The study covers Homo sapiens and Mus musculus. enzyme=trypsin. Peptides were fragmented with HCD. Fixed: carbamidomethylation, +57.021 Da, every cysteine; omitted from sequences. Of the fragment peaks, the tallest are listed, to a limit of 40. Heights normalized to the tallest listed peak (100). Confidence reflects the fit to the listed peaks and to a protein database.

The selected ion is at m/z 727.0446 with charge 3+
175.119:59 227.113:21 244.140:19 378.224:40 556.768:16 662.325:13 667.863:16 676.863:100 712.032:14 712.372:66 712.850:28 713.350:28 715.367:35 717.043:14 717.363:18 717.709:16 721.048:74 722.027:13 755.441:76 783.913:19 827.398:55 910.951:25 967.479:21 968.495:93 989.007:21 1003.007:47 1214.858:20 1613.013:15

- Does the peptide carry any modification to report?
  Modifications to report: none.

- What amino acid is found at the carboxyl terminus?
  R (arginine).

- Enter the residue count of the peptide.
  A total of 21 residues.

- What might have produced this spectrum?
  * SRGPSQVDREGPGTPPTTLAR [confident]

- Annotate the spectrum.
  175.119 is y1 +R; 755.441 is y7; 378.224 is y7^2; 676.863 is y13^2; 783.913 is y15^2 +VD; 968.495 is y19^2; 244.140 is b2 +SR; 712.372 is b7; 827.398 is b8 +D; 556.768 is b10^2 +RE; 662.325 is b13^2 +GPG; 712.850 is b14^2 +T; 910.951 is b18^2; 967.479 is b19^2 +L; 1003.007 is b20^2 +A; 667.863 is y13-18^2; 227.113 is b2-17; 721.048 is p-18^3; 713.350 is b14^2 13C

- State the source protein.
  Membrane-associated phosphatidylinositol transfer protein 1 (Pitpnm1, O35954, Mus musculus), residues 1209 to 1229.

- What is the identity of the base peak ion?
  The identity of the m/z 676.863 peak is y13^2: the last 13 residues (REGPGTPPTTLAR), charge 2+.

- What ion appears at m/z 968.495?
  You are looking at y19^2 at m/z 968.495, which corresponds to the last 19 residues (GPSQVDREGPGTPPTTLAR), charge 2+.